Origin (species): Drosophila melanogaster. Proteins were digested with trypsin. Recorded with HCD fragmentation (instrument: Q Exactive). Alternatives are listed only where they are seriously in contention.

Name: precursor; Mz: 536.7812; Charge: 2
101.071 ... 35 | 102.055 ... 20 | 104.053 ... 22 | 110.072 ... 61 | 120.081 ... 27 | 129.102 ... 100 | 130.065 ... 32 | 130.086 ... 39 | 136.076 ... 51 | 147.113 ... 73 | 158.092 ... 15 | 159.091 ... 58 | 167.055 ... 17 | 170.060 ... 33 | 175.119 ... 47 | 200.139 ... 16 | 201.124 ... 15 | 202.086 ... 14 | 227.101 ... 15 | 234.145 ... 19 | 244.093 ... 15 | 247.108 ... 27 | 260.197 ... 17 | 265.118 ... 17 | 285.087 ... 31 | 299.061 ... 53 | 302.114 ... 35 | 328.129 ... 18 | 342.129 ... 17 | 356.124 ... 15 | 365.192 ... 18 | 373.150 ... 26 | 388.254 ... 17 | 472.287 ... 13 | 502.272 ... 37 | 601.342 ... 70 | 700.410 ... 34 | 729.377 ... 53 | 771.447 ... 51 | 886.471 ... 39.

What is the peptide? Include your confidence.
WDAVVAQQR
Confidence: 0.99

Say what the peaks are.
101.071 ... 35 [imm(Q)] | 102.055 ... 20 [?] | 104.053 ... 22 [?] | 110.072 ... 61 [?] | 120.081 ... 27 [?] | 129.102 ... 100 [?] | 130.065 ... 32 [?] | 130.086 ... 39 [?] | 136.076 ... 51 [?] | 147.113 ... 73 [?] | 158.092 ... 15 [y1-NH3] | 159.091 ... 58 [imm(W)] | 167.055 ... 17 [?] | 170.060 ... 33 [?] | 175.119 ... 47 [y1] | 200.139 ... 16 [?] | 201.124 ... 15 [?] | 202.086 ... 14 [?] | 227.101 ... 15 [?] | 234.145 ... 19 [?] | 244.093 ... 15 [?] | 247.108 ... 27 [?] | 260.197 ... 17 [?] | 265.118 ... 17 [?] | 285.087 ... 31 [?] | 299.061 ... 53 [?] | 302.114 ... 35 [b2] | 328.129 ... 18 [?] | 342.129 ... 17 [?] | 356.124 ... 15 [?] | 365.192 ... 18 [?] | 373.150 ... 26 [b3] | 388.254 ... 17 [?] | 472.287 ... 13 [?] | 502.272 ... 37 [y4] | 601.342 ... 70 [y5] | 700.410 ... 34 [y6] | 729.377 ... 53 [?] | 771.447 ... 51 [y7] | 886.471 ... 39 [y8].

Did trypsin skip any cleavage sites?
There are none.

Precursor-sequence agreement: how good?
The calculated m/z is 536.7803, so the error is +1.6 ppm.

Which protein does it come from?
LD31322p (Dmel\CG12301, Q9VUR2), residues 122 to 130.

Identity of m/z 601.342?
The ion y5 accounts for m/z 601.342: the last 5 residues (VAQQR), charge 1+.